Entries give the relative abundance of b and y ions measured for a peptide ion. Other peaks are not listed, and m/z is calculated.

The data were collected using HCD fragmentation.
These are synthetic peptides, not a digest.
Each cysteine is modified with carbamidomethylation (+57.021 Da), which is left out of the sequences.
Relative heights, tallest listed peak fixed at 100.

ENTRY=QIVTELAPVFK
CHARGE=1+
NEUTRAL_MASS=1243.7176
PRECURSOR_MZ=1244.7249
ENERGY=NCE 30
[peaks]
147.113 = 2 [y_1] / 242.150 = 10 [b_2] / 294.181 = 24 [y_2] / 341.218 = 9 [b_3]
393.250 = 3 [y_3] / 442.266 = 4 [b_4] / 490.302 = 100 [y_4] / 561.340 = 29 [y_5]
571.309 = 17 [b_5] / 674.424 = 11 [y_6] / 684.393 = 15 [b_6] / 755.430 = 11 [b_7]
803.466 = 4 [y_7] / 904.514 = 8 [y_8] / 951.551 = 2 [b_9] / 1003.582 = 5 [y_9]

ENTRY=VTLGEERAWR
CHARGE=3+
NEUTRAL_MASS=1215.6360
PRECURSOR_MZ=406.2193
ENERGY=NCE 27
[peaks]
175.119 = 3 [y_1] / 201.123 = 8 [b_2] / 294.672 = 2 [y_4^2] / 359.193 = 9 [y_5^2]
423.714 = 1 [y_6^2] / 452.225 = 28 [y_7^2] / 508.767 = 100 [y_8^2] / 559.291 = 96 [y_9^2]

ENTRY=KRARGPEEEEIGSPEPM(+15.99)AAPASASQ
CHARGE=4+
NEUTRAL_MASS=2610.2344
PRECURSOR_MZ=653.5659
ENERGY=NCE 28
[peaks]
147.076 = 38 [y_1] / 234.108 = 24 [y_2] / 305.146 = 2 [y_3] / 392.178 = 2 [y_4]
555.945 = 2 [b_15^3] / 560.267 = 10 [y_6] / 588.295 = 4 [b_16^3] / 591.797 = 3 [b_10^2]
631.305 = 6 [y_7] / 637.307 = 8 [b_17^3] / 648.339 = 7 [b_11^2] / 660.986 = 8 [b_18^3]
676.849 = 6 [b_12^2] / 684.665 = 8 [b_19^3] / 702.342 = 1 [y_8] / 720.365 = 15 [b_13^2]
740.695 = 2 [b_21^3] / 768.892 = 1 [b_14^2] / 769.706 = 3 [b_22^3] / 793.385 = 3 [b_23^3]
822.396 = 2 [b_24^3] / 833.413 = 100 [b_15^2] / 946.430 = 4 [y_10] / 955.457 = 4 [b_17^2]
990.976 = 4 [b_18^2] / 1026.494 = 20 [b_19^2]

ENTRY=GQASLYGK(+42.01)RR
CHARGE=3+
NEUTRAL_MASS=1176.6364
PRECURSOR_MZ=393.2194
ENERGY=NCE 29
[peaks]
175.119 = 8 [y_1] / 186.087 = 14 [b_2] / 279.677 = 4 [y_4^2] / 361.209 = 14 [y_5^2]
417.751 = 10 [y_6^2] / 461.267 = 41 [y_7^2] / 496.785 = 100 [y_8^2] / 558.347 = 1 [y_4]

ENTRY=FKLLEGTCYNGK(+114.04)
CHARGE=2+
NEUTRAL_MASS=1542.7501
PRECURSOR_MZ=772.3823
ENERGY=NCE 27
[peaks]
261.156 = 59 [y_1] / 276.171 = 81 [b_2] / 318.177 = 100 [y_2] / 389.255 = 57 [b_3]
432.220 = 39 [y_3] / 502.339 = 33 [b_4] / 578.259 = 13 [y_9^2] / 595.283 = 23 [y_4]
631.381 = 48 [b_5] / 688.403 = 8 [b_6] / 698.848 = 16 [y_11^2] / 755.314 = 30 [y_5]
789.451 = 24 [b_7] / 856.362 = 19 [y_6] / 913.383 = 80 [y_7] / 949.481 = 17 [b_8]
1042.426 = 58 [y_8] / 1112.544 = 22 [b_9] / 1155.510 = 61 [y_9] / 1226.587 = 45 [b_10]
1268.594 = 61 [y_10] / 1283.609 = 20 [b_11]

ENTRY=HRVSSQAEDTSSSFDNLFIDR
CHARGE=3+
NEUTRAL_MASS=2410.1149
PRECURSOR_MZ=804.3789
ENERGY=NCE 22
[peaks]
290.146 = 50 [y_2] / 403.230 = 50 [y_3] / 448.223 = 50 [b_8^2] / 505.736 = 75 [b_9^2]
550.298 = 75 [y_4] / 556.260 = 100 [b_10^2] / 599.776 = 100 [b_11^2] / 643.292 = 75 [b_12^2]
686.808 = 50 [b_13^2] / 760.342 = 25 [b_14^2] / 777.425 = 25 [y_6] / 817.856 = 25 [b_15^2]
892.452 = 75 [y_7] / 931.419 = 75 [b_17^2] / 1004.953 = 25 [b_18^2] / 1039.521 = 50 [y_8]
1126.553 = 75 [y_9] / 1213.585 = 50 [y_10] / 1300.617 = 25 [y_11]

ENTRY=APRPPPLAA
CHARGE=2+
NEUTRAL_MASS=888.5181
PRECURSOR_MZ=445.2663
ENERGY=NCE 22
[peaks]
161.092 = 45 [y_2] / 260.156 = 12 [b_5^2] / 308.682 = 31 [b_6^2] / 325.198 = 7 [b_3]
365.224 = 49 [b_7^2] / 371.229 = 1 [y_4] / 400.742 = 100 [b_8^2] / 409.748 = 2 [y_8^2]
565.334 = 6 [y_6] / 721.436 = 1 [y_7] / 729.441 = 90 [b_7] / 800.478 = 8 [b_8]

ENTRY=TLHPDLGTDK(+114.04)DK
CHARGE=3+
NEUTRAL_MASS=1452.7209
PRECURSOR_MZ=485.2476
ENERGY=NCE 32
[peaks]
147.113 = 34 [y_1] / 215.139 = 100 [b_2] / 262.140 = 26 [y_2] / 282.642 = 15 [b_5^2]
339.184 = 4 [b_6^2] / 352.198 = 86 [b_3] / 360.680 = 7 [y_5^2] / 367.695 = 4 [b_7^2]
389.190 = 10 [y_6^2] / 418.219 = 2 [b_8^2] / 504.278 = 45 [y_3] / 551.772 = 8 [y_9^2]
564.278 = 65 [b_5] / 596.801 = 4 [b_10^2] / 619.305 = 67 [y_4] / 620.302 = 24 [y_10^2]
677.362 = 18 [b_6] / 720.352 = 39 [y_5] / 734.383 = 35 [b_7] / 777.374 = 33 [y_6]
890.458 = 7 [y_7] / 950.458 = 3 [b_9] / 1005.485 = 6 [y_8] / 1102.537 = 6 [y_9]